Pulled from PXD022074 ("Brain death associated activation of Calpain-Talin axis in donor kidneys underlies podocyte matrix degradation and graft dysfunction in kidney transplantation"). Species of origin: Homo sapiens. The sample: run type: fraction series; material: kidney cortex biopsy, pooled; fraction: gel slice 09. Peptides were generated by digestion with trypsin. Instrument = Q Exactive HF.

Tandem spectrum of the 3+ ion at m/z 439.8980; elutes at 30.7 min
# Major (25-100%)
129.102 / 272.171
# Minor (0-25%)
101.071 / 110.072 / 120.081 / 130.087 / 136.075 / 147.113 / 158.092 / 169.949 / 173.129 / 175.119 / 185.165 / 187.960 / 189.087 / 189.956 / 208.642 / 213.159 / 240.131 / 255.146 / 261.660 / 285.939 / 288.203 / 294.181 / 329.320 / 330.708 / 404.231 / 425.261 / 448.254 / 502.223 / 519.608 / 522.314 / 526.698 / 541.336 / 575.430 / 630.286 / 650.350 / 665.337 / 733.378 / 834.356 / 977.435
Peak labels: y1+ 175.119, y2+ 272.171, y4+ 502.223, y5+ 630.286, y8+ 977.435, b2+ 213.159, b5+ 541.336, y1-NH3+ 158.092, y2-NH3+ 255.146, a2+ 185.165, Imm-Q 101.071, Imm-F 120.081
Possible identities: {"LVKEAFQDDPR": "confident, 99%"}
PTMs: none; Molecular formula: C58H92N16O19; Error: -0.2 ppm; Share of listed intensity explained: 69%; Bonds covered: 7 of 10; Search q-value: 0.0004; Protein: Cullin-5 (CUL5, Q93034); Location: 354-364; Protein's organism: Homo sapiens; Precursor neutral mass: 1316.672 Da; Order taken from the database: L1-V2, E4-A5